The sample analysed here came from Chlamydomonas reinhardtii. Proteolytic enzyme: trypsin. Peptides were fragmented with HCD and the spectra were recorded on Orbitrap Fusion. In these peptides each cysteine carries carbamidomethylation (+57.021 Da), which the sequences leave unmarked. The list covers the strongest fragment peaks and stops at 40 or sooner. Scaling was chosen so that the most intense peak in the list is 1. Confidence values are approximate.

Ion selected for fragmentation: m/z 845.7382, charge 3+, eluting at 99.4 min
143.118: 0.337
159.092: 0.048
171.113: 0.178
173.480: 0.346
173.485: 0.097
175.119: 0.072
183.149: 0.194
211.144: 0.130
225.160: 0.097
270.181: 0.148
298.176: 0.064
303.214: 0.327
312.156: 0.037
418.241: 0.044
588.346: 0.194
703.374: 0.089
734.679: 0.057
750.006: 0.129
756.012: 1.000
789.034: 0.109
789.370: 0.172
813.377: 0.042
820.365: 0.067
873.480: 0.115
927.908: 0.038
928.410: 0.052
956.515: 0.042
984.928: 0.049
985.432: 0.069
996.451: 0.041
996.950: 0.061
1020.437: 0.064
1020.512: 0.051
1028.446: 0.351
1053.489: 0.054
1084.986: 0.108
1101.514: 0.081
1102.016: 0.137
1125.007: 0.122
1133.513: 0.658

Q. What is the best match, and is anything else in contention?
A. GLVPLSNTNGESWCM(+15.99)GLDGLDKR, 0.99

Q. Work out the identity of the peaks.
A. 143.118 = a2, 159.092 = W immonium, 171.113 = b2, 175.119 = y1, 183.149 = internal-PL-CO, 211.144 = internal-PL, 270.181 = b3, 298.176 = internal-PLS, 303.214 = y2, 418.241 = y3, 588.346 = y5, 703.374 = y6, 756.012 = y20 3+, 789.034 = y21 3+, 789.370 = y21 3+ iso1, 820.365 = y14 2+, 873.480 = y8, 927.908 = y16 2+, 928.410 = y16 2+ iso1, 956.515 = y9-CH4SO, 984.928 = y17 2+, 985.432 = y17 2+ iso1, 996.451 = y18-CH4SO 2+, 996.950 = y18-CH4SO 2+ iso1, 1020.512 = y9, 1028.446 = y18 2+, 1084.986 = y19 2+, 1101.514 = y20-CH4SO 2+, 1102.016 = y20-CH4SO 2+ iso1, 1125.007 = y20-NH3 2+, 1133.513 = y20 2+